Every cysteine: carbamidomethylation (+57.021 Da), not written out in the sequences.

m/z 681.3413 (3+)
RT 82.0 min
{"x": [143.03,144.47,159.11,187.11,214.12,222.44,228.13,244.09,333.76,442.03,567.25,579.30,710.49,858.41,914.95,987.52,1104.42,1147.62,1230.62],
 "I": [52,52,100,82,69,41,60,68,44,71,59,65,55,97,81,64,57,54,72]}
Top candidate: VNLEDQINEAEARGEGAVK (confidence 90%)
Formula: C84H140N26O33
Error: -2.7 ppm
Share of listed intensity explained: 49%
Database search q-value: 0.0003
Protein's organism: Sparus aurata
Neutral mass: 2041.002 Da
Order not shown by the fragments: V1-N2, E4-I7, N8-E9, A10-G16, A17-K19
Interpreted peaks: y3++ (159.11); b2 (214.12); GAV internal (228.13); GEG internal (244.09); y16++ (858.41); y17++ (914.95); y10 (987.52); y12 (1230.62)

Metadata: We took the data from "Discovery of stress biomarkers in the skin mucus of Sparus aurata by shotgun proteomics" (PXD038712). The sample was taken from Sparus aurata. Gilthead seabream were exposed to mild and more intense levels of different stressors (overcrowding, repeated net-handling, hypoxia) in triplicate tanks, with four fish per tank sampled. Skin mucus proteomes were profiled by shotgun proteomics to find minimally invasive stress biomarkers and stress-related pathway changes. The sample: material: skin mucus; treatment: hypoxia. Proteins were subjected to digestion with trypsin. Note that the instrument was Q Exactive.